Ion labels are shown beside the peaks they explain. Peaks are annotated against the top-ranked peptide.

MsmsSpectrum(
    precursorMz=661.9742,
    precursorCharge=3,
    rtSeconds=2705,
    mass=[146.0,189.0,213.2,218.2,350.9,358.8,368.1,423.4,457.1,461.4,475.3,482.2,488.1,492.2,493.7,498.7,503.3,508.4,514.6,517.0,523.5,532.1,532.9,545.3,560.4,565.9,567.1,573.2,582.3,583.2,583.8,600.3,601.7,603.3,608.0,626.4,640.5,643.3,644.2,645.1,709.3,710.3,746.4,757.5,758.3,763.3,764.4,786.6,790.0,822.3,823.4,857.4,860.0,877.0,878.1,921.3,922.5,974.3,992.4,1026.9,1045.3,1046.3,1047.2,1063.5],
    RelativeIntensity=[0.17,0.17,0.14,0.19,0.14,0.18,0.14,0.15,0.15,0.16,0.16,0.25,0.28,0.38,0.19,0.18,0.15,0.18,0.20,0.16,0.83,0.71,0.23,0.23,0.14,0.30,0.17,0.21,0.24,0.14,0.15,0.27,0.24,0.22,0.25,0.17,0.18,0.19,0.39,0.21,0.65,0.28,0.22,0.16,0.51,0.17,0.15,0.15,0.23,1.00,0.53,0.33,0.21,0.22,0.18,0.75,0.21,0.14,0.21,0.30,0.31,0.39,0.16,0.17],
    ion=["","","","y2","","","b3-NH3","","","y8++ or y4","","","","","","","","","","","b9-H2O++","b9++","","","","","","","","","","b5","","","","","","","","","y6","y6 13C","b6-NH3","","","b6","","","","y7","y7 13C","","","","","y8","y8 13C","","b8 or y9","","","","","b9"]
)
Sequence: QQQTNYDNAVITM[+15.9949]NEAK (prob. 99%)
Modified residues: oxidation on M13
Theoretical neutral mass: 1982.9004 Da
Share of listed intensity explained: 39%
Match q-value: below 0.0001
Protein match: Efflux transporter, RND family, MFP subunit (HMPREF0389_01562, D6GTX2)
Measured neutral mass: 1982.901 Da
Residues whose order the peaks leave open: Q1-N5, D7-A9, T12-E15, A16-K17

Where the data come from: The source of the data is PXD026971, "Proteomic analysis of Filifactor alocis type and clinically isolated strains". The sample was obtained from Filifactor alocis. Recorded for this sample: material: cells; medium: fastidious anaerobe agar; time: 3 days; extract: tryptic digest (PreOmics iST). Enzyme used for proteolysis: trypsin. The measurements used Orbitrap Fusion as the mass spectrometer and HCD for fragmentation. Low-resolution MS/MS; allow 0.5 m/z on fragment masses.